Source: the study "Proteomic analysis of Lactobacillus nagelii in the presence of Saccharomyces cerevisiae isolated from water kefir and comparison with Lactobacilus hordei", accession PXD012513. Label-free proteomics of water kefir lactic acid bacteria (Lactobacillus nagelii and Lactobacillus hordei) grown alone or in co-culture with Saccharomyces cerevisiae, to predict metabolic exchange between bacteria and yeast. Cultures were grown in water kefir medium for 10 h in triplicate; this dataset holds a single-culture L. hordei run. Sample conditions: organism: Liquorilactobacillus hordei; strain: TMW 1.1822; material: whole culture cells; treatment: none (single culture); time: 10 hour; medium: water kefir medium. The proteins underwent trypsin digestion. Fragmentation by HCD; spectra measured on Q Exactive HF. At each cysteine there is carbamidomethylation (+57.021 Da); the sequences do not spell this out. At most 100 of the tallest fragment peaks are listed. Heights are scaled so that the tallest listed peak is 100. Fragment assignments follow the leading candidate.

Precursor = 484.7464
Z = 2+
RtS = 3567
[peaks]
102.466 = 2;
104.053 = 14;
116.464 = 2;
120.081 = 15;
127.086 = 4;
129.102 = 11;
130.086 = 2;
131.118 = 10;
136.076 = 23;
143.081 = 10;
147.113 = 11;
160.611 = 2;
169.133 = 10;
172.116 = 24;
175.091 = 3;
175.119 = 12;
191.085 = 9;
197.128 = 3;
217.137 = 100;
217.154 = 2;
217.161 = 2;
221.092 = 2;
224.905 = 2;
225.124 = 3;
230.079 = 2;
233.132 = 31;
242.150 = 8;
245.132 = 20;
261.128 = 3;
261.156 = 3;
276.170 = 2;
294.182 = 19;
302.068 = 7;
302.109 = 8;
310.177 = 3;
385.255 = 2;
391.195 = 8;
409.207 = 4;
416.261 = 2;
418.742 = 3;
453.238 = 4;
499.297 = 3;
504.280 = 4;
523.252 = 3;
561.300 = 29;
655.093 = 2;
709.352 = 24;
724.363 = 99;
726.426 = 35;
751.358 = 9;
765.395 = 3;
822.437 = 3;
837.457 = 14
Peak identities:
* 104.053 = imm. M
* 136.076 = imm. Y
* 175.119 = y1
* 217.137 = a2
* 221.092 = internal YG
* 245.132 = b2
* 391.195 = y3
* 504.280 = y4
* 561.300 = y5
* 724.363 = y6
Call: MIYGLSER
Confidence: near certain
Theoretical neutral mass: 967.4797 Da
Precursor mass error: -1.5 ppm
Intensity explained: 49%
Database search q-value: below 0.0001